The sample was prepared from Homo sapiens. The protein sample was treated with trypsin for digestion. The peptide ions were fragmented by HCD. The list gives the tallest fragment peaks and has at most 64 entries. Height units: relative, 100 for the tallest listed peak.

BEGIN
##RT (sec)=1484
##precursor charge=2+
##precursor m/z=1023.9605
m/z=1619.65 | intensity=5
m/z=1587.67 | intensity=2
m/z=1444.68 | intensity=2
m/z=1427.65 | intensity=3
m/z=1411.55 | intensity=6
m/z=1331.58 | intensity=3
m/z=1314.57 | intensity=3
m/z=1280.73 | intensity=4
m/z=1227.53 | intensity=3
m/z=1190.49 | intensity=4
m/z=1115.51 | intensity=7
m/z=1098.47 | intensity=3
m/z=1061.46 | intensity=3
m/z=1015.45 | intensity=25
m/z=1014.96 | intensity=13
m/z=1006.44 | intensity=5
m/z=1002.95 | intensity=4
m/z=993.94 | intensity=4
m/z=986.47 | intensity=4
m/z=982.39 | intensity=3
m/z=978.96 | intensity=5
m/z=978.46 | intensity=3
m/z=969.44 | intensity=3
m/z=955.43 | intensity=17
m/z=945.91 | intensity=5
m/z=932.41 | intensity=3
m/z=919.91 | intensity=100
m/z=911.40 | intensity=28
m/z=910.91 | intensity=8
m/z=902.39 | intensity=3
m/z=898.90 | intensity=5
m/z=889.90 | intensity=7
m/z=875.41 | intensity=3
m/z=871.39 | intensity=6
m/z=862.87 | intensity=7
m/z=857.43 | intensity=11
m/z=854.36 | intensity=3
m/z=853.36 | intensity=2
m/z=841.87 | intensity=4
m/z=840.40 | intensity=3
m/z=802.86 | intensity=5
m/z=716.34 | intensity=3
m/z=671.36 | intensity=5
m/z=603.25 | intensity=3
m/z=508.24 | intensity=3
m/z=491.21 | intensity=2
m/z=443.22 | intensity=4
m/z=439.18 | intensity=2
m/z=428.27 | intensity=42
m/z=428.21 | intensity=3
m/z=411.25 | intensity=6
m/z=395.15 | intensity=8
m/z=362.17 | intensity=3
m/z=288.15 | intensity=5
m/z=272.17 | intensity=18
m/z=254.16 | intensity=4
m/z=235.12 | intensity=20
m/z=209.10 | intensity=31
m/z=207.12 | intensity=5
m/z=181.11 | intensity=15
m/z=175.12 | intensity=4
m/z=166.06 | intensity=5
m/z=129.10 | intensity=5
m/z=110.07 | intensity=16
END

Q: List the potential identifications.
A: HAPHC[Carbamidomethyl]LSEEEGEQDRPR [firm]

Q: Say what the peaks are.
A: immonium H (110.07) | y1 (175.12) | a2 (181.11) | int. PH-CO (207.12) | b2 (209.10) | int. PH (235.12) | y2-H2O (254.16) | y2 (272.17) | b3-H2O (288.15) | int. PHC[Carbamidomethyl] (395.15) | y3-NH3 (411.25) | y3 (428.27) | b4 (443.22) | int. PHC[Carbamidomethyl]L (508.24) | b5 (603.25) | y5 (671.36) | b6 (716.34) | y13^2+ (802.86) | y7-NH3 (840.40) | y7 (857.43) | y14-NH3^2+ (862.87) | y14^2+ (871.39) | y15-H2O^2+ (910.91) | y15-NH3^2+ (911.40) | y15^2+ (919.91) | b8 (932.41) | y16^2+ (955.43) | y8-NH3 (969.44) | y8 (986.47) | parent-H2O^2+ (1014.96) | parent-NH3^2+ (1015.45) | b9 (1061.46) | y9 (1115.51) | b10 (1190.49) | y10-NH3 (1227.53) | y11-NH3 (1314.57) | y11 (1331.58) | y12-NH3 (1427.65) | y12 (1444.68) | y13-NH3 (1587.67) | b14 (1619.65)

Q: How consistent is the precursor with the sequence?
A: A theoretical m/z of 1023.9560 puts the error at +4.4 ppm.

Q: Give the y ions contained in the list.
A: y1, y2, y3, y5, y7, y8, y9, y11, y12, y13, y14, y15 and y16.

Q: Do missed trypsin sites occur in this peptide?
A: Zero missed sites.

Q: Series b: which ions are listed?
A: b2, b4, b5, b6, b8, b9, b10 and b14.